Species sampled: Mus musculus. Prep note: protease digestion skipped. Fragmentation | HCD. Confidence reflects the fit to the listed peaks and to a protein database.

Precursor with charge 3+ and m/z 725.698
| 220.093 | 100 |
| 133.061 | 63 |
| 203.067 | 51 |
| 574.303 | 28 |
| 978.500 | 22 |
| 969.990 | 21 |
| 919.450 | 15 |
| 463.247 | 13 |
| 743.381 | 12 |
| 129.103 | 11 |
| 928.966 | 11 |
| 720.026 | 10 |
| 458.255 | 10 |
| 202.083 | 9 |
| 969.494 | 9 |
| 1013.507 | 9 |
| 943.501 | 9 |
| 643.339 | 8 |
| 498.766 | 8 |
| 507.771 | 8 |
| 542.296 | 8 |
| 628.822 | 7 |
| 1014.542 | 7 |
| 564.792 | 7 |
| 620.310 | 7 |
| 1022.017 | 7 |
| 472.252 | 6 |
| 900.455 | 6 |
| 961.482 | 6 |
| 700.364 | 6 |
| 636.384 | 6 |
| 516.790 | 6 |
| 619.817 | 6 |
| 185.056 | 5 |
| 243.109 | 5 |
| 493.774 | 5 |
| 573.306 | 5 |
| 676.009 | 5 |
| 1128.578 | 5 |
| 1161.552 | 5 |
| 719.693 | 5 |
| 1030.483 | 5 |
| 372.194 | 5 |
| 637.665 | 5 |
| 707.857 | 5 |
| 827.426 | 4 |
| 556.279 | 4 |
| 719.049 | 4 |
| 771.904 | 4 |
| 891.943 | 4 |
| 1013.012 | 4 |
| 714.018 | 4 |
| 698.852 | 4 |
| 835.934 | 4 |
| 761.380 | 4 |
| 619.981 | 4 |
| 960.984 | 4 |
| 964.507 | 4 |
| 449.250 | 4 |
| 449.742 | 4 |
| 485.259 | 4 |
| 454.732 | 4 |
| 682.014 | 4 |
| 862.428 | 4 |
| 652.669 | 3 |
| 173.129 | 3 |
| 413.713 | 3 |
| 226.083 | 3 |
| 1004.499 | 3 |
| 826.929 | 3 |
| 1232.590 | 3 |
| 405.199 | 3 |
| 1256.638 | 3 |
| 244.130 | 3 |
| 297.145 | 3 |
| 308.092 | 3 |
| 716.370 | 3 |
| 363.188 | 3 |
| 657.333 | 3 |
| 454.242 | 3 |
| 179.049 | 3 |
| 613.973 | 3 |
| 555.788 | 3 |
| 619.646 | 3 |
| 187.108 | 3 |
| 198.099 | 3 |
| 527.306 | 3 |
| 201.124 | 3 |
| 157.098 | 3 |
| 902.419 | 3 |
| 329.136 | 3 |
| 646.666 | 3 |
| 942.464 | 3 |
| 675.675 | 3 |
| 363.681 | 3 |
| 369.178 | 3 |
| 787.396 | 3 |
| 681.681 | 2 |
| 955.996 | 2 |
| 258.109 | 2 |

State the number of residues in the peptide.
The peptide has 20 residues.

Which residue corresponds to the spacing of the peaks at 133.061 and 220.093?
They sit 87.032 apart, and that matches serine (S) (residue mass 87.032).

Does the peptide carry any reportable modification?
The answer is no.

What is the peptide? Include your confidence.
* QNRKTDTVANQGTKQEGVSN 0.98

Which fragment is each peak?
- internal GV-CO, 129.103
- y1, 133.061
- internal GV, 157.098
- internal TV-CO, 173.129
- internal VS, 187.108
- internal TV, 201.124
- y2-H2O, 202.083
- y2-NH3, 203.067
- y2, 220.093
- b2-NH3, 226.083
- b2, 243.109
- internal GVS, 244.130
- internal QE, 258.109
- b6-H2O(2+), 363.188
- b6-NH3(2+), 363.681
- b6(2+), 372.194
- b7-H2O(2+), 413.713
- b8-H2O(2+), 463.247
- b8(2+), 472.252
- b9-H2O(2+), 498.766
- b9(2+), 507.771
- b4, 527.306
- b10-H2O(2+), 555.788
- b10-NH3(2+), 556.279
- b10(2+), 564.792
- b11-H2O(2+), 619.817
- b11-NH3(2+), 620.310
- b11(2+), 628.822
- b12(2+), 657.333
- b13-H2O(2+), 698.852
- b13(2+), 707.857
- precursor-H2O(3+), 719.693
- precursor-NH3(3+), 720.026
- b6, 743.381
- y7, 761.380
- b14(2+), 771.904
- b15-H2O(2+), 826.929
- b15-NH3(2+), 827.426
- b15(2+), 835.934
- y8, 862.428
- b16-NH3(2+), 891.943
- b16(2+), 900.455
- y9-NH3, 902.419
- y9, 919.450
- b17(2+), 928.966
- b8, 943.501
- b18-H2O(2+), 969.494
- b18-NH3(2+), 969.990
- b18(2+), 978.500
- b19-H2O(2+), 1013.012
- b19-NH3(2+), 1013.507
- b9, 1014.542
- b19(2+), 1022.017
- y10-NH3, 1030.483
- b10, 1128.578
- y11, 1161.552
- y12, 1232.590
- b11, 1256.638